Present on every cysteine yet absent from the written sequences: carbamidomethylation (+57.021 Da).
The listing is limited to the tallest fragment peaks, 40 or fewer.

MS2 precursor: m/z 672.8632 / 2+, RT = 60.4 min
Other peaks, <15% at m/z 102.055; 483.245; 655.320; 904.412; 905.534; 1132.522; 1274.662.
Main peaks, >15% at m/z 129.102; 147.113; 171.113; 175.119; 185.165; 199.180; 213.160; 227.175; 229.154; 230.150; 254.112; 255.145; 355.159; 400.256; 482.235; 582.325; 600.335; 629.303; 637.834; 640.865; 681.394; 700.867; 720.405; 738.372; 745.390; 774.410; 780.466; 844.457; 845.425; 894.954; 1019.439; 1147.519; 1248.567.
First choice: (+27.99)-VGSTKVPM(+15.99)TPGVK
Certainty: very weak, 30%
Could also be: VGS(+27.99)TKVPM(+15.99)TPGVK (very weak, 5%)
The fragments leave the site open.
Ions assigned, assuming the first: 129.102 y(1)-H2O | 147.113 y(1) | 229.154 y(2)-NH3 | 254.112 b(3)-H2O | 355.159 b(4)-H2O | 400.256 y(4) | 582.325 b(6)-H2O | 600.335 b(6) | 640.865 p-CH4SO++ | 681.394 y(7)-CH4SO | 745.390 y(7) | 780.466 y(8)-CH4SO | 844.457 y(8)

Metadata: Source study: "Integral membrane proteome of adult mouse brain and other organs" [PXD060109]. Taxonomy: Mus musculus. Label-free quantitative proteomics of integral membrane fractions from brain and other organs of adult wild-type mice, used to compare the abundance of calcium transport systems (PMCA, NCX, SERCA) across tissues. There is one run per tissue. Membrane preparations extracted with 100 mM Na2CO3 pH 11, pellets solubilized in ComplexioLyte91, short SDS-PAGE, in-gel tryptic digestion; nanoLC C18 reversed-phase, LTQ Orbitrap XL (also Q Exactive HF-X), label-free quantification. Sample details: genotype: wild type; material: heart; extract: integral membrane fraction (carbonate-extracted); time: adult. The peptides come from proteins digested with trypsin.